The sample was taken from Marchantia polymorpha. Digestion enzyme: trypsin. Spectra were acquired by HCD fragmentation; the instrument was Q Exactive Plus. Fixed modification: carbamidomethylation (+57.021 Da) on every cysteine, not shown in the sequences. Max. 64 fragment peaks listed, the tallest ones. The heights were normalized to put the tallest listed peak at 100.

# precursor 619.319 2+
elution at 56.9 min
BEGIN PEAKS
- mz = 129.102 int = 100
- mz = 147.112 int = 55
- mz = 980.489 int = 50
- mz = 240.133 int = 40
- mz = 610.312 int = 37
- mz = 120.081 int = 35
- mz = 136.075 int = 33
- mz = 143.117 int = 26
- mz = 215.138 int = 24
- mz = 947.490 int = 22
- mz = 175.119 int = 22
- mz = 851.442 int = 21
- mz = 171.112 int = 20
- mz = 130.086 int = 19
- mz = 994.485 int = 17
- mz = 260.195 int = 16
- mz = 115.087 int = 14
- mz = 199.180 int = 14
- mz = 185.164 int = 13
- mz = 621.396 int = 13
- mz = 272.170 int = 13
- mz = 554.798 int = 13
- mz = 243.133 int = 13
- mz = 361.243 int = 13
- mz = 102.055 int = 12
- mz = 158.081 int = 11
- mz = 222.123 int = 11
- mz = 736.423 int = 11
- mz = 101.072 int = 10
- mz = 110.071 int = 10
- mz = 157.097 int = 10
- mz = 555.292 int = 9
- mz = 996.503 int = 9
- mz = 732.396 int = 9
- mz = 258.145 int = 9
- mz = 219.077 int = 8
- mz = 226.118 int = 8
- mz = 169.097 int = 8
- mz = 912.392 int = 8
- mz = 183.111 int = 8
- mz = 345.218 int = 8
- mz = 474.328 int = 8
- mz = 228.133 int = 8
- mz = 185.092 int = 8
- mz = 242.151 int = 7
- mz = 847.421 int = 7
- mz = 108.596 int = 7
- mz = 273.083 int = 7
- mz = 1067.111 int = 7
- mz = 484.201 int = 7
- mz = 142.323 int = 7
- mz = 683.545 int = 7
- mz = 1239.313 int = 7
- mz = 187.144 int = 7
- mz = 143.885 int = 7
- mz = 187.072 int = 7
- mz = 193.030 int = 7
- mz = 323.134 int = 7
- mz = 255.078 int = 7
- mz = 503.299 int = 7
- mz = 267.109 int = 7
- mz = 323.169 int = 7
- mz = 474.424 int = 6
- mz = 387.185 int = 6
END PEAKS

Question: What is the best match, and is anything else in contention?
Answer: EKEDDFLTIK (confidence 99%)

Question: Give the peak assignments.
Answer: 102.06 is a1, 120.08 is F immonium, 129.10 is y1-H2O, 130.09 is y1-NH3, 147.11 is y1, 240.13 is b2-H2O, 258.15 is b2, 260.20 is y2, 361.24 is y3, 387.19 is b3, 474.33 is y4, 484.20 is b4-H2O, 554.80 is y9^2, 610.31 is p-H2O^2, 621.40 is y5, 736.42 is y6, 851.44 is y7, 980.49 is y8

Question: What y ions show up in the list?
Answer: y1, y2, y3, y4, y5, y6, y7, y8 and y9.

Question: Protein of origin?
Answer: Uncharacterized protein (AXG93_3105s1250, A0A176WJ96), residues 356 to 365.

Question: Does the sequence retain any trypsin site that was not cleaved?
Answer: The count is 1, after K2.

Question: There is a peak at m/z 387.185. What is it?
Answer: At m/z 387.185: b3, corresponding to the first 3 residues (EKE), charge 1+.